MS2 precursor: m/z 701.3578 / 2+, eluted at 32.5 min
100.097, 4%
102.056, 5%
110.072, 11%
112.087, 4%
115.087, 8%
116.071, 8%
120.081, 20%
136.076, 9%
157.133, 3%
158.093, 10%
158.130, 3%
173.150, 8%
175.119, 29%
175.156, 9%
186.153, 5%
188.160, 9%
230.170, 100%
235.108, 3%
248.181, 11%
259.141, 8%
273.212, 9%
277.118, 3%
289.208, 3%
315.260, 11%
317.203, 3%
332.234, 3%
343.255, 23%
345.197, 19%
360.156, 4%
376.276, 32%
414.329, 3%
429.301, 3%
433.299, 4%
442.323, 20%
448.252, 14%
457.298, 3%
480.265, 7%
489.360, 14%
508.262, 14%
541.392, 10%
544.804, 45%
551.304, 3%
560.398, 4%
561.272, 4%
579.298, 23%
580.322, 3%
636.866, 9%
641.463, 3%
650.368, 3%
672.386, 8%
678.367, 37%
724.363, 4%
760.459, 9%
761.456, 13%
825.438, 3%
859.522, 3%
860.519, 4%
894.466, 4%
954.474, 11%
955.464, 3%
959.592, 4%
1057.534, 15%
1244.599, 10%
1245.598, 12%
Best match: [TMT6plex]-DYAVFETATR
ID confidence: 99%
Other contenders: none
PTMs: a TMT 6/10/11-plex tag on the N-terminus; Precursor mass error: -9.2 ppm; Intensity explained: 49%; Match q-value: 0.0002; From protein: Isocitrate dehydrogenase [NAD] subunit, mitochondrial (idh3g, F1QZA4); Position in protein: 300-309; Species: Danio rerio; Residues whose order the peaks leave open: T7-T9
Peak labels:
- 230.170: intact tag
- 678.367: b4
- 175.119: y1
- 579.298: b3
- 120.081: F immonium
- 345.197: b1
- 1057.534: y9
- 448.252: y4
- 508.262: b2
- 954.474: b6
- 158.093: y1-17
- 136.076: Y immonium
- 259.141: y2-17
- 480.265: a2
- 102.056: E immonium
- 112.087: R-17 immonium
- 724.363: y6
- 894.466: y8
- 317.203: a1
- 551.304: a3
- 650.368: a4
- 825.438: b5

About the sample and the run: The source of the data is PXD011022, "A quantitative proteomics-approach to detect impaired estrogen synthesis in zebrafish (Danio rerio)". Organism: Danio rerio. Sample details: material: testis; time: 21 days exposure. The digest was prepared with trypsin. MS/MS acquired on Q Exactive.